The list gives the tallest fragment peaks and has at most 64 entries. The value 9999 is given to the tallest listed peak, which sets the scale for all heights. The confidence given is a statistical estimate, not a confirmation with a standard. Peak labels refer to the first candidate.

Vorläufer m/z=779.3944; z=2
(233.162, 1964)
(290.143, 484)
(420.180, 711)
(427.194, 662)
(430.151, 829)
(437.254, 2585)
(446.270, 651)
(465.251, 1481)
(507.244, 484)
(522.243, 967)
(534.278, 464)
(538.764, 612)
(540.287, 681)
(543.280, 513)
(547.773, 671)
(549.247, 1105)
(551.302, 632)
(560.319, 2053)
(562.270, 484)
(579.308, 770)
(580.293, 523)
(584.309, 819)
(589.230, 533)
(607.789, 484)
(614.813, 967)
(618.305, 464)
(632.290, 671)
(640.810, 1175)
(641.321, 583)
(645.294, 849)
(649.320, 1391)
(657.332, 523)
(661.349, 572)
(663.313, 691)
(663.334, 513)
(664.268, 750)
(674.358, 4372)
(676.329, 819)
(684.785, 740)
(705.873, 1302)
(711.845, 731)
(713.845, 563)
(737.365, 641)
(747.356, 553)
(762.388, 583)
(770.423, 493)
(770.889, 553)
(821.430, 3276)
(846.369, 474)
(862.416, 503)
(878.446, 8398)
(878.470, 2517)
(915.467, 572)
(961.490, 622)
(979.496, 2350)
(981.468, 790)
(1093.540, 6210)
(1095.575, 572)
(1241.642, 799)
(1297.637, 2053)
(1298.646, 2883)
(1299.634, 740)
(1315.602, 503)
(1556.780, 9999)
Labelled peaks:
233.162,a2
437.254,a4
446.270,y4
465.251,b4
538.764,y10-NH3++
560.319,y5
562.270,b5-NH3
640.810,y12-NH3++
649.320,y12++
657.332,y6-NH3
663.313,b6-NH3
674.358,y6
737.365,b7
770.889,p-NH3++
821.430,y7
878.446,y8
961.490,y9-H2O
979.496,y9
1093.540,y10
1297.637,y12
1298.646,y12 isotope
Candidate peptides:
1. FIGFNTGFNNLTGR 0.99
Theoretical neutral mass: 1556.7736 Da
Error: +0.4 ppm
Matched intensity: 53%
Organism: Flavobacterium johnsoniae
Residues the ladder does not order: F1-I2, G3-F4, L11-R14

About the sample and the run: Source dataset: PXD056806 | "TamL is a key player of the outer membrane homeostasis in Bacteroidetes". In terms of species, the sample is from Flavobacterium johnsoniae. Sample conditions: medium: CYE medium. Digestion: trypsin. MS instrument: timsTOF Pro.